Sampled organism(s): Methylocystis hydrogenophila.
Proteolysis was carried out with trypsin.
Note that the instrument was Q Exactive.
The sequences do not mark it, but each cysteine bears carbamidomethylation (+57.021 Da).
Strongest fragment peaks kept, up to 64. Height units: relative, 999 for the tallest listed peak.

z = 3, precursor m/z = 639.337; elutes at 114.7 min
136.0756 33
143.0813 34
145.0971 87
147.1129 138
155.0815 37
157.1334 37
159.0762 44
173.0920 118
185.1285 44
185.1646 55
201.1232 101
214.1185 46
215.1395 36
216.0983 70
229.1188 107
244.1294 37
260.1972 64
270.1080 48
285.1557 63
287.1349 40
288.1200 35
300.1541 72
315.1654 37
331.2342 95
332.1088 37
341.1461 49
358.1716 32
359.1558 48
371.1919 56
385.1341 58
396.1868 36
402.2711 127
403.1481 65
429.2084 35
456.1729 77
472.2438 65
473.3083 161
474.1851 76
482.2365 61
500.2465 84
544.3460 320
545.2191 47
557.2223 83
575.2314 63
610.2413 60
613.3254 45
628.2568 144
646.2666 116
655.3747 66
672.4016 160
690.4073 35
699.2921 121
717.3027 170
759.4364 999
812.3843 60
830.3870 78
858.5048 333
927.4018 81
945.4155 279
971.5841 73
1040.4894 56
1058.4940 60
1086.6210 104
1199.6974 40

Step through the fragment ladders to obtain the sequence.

With a charge of 3+, the precursor at m/z 639.337 amounts to 1914.989 Da as a neutral molecule.

Here is the y series, read from the C-terminus and starting from water plus a proton (19.018):
y1 147.1129: +128.0951 = K
y2 260.1972: +113.0843 = L/I
y3 331.2342: +71.0370 = A
y4 402.2711: +71.0369 = A
y5 473.3083: +71.0372 = A
y6 544.3460: +71.0377 = A
y7 672.4016: +128.0556 = Q
y8 759.4364: +87.0348 = S
y9 858.5048: +99.0684 = V
y10 971.5841: +113.0793 = L/I
y11 1086.6210: +115.0369 = D
y12 1199.6974: +113.0764 = L/I
Last y ion to MH+: 716.30 = a gap that this step does not resolve

From the N-terminus, the b series, with one proton (1.007) as its origin:
b2 173.0920: +172.0847 = a gap that could be A + T
b3 288.1200: +115.0280 = D
b4 403.1481: +115.0281 = D
b5 474.1851: +71.0370 = A
b6 575.2314: +101.0463 = T
b7 646.2666: +71.0352 = A
b8 717.3027: +71.0361 = A
b9 830.3870: +113.0843 = L/I
b10 945.4155: +115.0285 = D
b11 1058.4940: +113.0785 = L/I

So far the sequence reads <172.0847>DDATAALDLVSQAAAALK, with masses in place of the unread parts. Any L could be I.

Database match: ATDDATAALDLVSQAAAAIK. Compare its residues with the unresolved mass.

The gap of 172.0847 is AT, calculated 172.085.
Calculated mass 1914.990 Da; observed 1914.989 Da.

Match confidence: confident, 99%
What each peak is: 143.0813 (int AA) | 145.0971 (a2) | 147.1129 (y1) | 155.0815 (b2-H2O) | 157.1334 (int AL-CO) | 173.0920 (b2) | 185.1285 (int AL) | 201.1232 (int LD-CO) | 214.1185 (int AAA) | 216.0983 (int SQ) | 229.1188 (int LD) | 244.1294 (int ATA) | 260.1972 (y2) | 270.1080 (b3-H2O) | 285.1557 (int AAAA) | 287.1349 (int SQA) | 288.1200 (b3) | 300.1541 (int ALD) | 315.1654 (int VSQ) | 331.2342 (y3) | 332.1088 (int TDD) | 358.1716 (int SQAA) | 359.1558 (int DATA) | 371.1919 (int AALD) | 385.1341 (b4-H2O) | 402.2711 (y4) | 403.1481 (b4) | 456.1729 (b5-H2O) | 473.3083 (y5) | 474.1851 (b5) | 544.3460 (y6) | 557.2223 (b6-H2O) | 575.2314 (b6) | 628.2568 (b7-H2O) | 646.2666 (b7) | 655.3747 (y7-NH3) | 672.4016 (y7) | 699.2921 (b8-H2O) | 717.3027 (b8) | 759.4364 (y8) | 812.3843 (b9-H2O) | 830.3870 (b9) | 858.5048 (y9) | 927.4018 (b10-H2O) | 945.4155 (b10) | 971.5841 (y10) | 1040.4894 (b11-H2O) | 1058.4940 (b11) | 1086.6210 (y11) | 1199.6974 (y12)